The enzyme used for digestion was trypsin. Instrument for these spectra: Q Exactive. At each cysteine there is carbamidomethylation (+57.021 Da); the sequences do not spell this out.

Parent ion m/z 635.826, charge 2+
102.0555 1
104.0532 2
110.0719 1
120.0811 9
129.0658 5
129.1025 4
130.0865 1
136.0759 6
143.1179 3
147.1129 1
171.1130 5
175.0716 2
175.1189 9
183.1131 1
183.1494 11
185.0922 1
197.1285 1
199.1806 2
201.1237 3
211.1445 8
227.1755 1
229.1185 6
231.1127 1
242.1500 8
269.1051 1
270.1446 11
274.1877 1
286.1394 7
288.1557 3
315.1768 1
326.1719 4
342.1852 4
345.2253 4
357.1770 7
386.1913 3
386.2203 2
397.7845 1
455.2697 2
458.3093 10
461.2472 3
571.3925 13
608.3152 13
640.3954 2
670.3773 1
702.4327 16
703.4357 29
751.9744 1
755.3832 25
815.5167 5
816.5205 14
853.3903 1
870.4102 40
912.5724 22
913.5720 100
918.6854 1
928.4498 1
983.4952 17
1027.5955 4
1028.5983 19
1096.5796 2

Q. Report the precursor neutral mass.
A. 1269.637 Da. Working: subtract the proton mass 1.00728 from the m/z, then multiply by 2.

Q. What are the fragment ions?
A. 175.1189 y1, 461.2472 y4, 608.3152 y5, 755.3832 y6, 870.4102 y7, 983.4952 y8, 1096.5796 y9, 175.0716 b2, 288.1557 b3, 853.3903 y7-NH3, 270.1446 b3-H2O, 120.0811 immonium F

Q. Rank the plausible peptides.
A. SSLLDFFTNAR
Assignment confidence: 0.99

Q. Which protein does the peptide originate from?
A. GTPase Obg (obg, A0A0B7H107, Treponema phagedenis), residues 175 to 185.

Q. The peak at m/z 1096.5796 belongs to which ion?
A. The peak at m/z 1096.5796 is y9: the last 9 residues (LLDFFTNAR), charge 1+.